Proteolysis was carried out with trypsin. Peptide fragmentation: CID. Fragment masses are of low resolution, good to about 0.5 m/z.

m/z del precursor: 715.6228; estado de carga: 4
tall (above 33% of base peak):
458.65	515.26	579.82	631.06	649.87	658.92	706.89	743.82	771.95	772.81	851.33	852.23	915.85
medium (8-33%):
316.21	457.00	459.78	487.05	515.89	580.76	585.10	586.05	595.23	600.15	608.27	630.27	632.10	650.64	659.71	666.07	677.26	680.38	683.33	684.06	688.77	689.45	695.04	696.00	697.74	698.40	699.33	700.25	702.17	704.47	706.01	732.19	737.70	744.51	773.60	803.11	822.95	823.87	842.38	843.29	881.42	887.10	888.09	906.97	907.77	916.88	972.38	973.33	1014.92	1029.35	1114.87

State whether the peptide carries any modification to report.
Affirmative: oxidation on M18.

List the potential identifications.
SLNDHHVLLEGTLLKPNM[Oxidation]VTPGSENK
P(correct): 99%
Not ruled out: nothing close

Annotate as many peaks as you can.
631.06 y6, 732.19 y7, 822.95 y15^2+, 851.33 y16^2+, 915.85 y17^2+, 972.38 y18^2+, 458.65 b8^2+, 579.82 b10^2+, 608.27 b11^2+, 658.92 b12^2+, 771.95 b14^2+, 743.82 b20^3+, 1029.35 y19^2+ or b9, 632.10 y6 M+1

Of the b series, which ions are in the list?
b8, b10, b11, b12, b14 and b20.

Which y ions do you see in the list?
y6, y7, y15, y16, y17 and y18.

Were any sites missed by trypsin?
None.